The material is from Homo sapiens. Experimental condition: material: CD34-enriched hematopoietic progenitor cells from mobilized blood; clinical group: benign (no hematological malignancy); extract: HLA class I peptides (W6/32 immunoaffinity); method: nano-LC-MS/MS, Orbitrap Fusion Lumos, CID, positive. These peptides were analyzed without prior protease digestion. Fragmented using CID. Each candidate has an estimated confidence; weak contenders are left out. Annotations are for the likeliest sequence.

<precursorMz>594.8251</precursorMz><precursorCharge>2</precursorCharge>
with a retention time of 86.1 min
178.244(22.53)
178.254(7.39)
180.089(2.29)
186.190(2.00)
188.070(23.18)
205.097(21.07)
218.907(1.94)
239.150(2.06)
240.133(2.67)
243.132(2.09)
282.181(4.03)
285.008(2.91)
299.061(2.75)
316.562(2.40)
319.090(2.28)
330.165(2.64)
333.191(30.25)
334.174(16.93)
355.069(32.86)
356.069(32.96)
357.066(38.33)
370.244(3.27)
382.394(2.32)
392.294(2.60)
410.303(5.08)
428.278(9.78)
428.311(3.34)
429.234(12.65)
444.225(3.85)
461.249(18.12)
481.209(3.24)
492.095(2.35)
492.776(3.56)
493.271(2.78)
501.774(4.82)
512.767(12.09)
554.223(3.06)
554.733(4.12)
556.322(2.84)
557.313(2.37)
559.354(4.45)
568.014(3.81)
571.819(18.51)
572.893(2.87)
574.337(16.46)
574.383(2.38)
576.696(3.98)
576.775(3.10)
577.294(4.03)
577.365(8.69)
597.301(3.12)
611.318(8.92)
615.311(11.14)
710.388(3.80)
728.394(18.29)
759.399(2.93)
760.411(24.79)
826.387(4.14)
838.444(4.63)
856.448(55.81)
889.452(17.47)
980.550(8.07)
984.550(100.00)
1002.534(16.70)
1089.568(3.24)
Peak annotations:
y1	205.097
y2	333.191
y3	461.249
y4	574.337
y5	760.411
y6	889.452
y7	1002.534
y7^2+	501.774
y8	1089.568
b4	429.234
b5	615.311
b6	728.394
b7	856.448
b8	984.550
b8^2+	492.776
y3-NH3	444.225
y4-H2O	556.322
y4-NH3	557.313
b3-H2O	282.181
b5-H2O	597.301
b6-H2O	710.388
b7-H2O	838.444
int(LE)	243.132
int(SLE)	330.165
int(LQK)	370.244
Top candidate: VSLEWLQKW (prob. 99%)
Molecular formula: C58H85N13O14
Calculated monoisotopic mass: 1187.6339 Da
Mass error: +1.5 ppm
Intensity explained: 55%
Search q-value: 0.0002
Protein: Ubiquitin carboxyl-terminal hydrolase 48 (USP48, Q86UV5)
Order not shown by the fragments: none